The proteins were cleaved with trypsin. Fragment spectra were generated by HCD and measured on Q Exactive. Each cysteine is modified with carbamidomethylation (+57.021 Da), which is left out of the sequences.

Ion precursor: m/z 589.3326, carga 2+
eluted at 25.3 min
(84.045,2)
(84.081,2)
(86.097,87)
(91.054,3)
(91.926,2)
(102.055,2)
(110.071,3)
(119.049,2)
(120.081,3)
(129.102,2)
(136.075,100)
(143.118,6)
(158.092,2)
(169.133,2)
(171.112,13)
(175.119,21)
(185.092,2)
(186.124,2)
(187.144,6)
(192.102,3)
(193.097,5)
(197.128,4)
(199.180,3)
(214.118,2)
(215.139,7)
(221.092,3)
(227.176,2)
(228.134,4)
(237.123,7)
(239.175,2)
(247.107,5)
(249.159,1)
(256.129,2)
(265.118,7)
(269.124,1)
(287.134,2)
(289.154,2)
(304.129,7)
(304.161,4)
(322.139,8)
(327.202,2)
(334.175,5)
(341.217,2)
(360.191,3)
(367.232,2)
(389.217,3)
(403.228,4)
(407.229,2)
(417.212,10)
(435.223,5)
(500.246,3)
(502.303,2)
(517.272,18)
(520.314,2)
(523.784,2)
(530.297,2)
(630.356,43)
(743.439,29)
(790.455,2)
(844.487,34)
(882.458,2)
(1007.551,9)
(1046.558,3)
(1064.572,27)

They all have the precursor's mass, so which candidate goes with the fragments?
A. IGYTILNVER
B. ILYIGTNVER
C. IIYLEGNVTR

IGYTILNVER, labeled A. The b and y ions that match come to 12 for A, 6 for B and 3 for C.

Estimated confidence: 99%
Peak annotations: y1 at 175.119, y2 at 304.161, y3 at 403.228, y4 at 517.272, y5 at 630.356, y6 at 743.439, y7 at 844.487, y8 at 1007.551, y9 at 1064.572, b2 at 171.112, b3 at 334.175, b4 at 435.223, y1-NH3 at 158.092, y2-NH3 at 287.134, y4-NH3 at 500.246, y9-H2O at 1046.558, y9-H2O^2 at 523.784, b4-H2O at 417.212, b5-H2O at 530.297, a2 at 143.118, a4 at 407.229, int NV-CO at 186.124, int TI-CO at 187.144, int GY-CO at 193.097, int TI-H2O at 197.128, int IL-CO at 199.180, int NV at 214.118, int TI at 215.139, int GY at 221.092, int IL at 227.176, int LN at 228.134, int YT-CO at 237.123, int YT-H2O at 247.107, int YT at 265.118, int GYT-H2O at 304.129, int GYT at 322.139, int LNV at 327.202, int ILN at 341.217, imm E-H2O at 84.045, imm L/I at 86.097, imm E at 102.055, imm Y at 136.075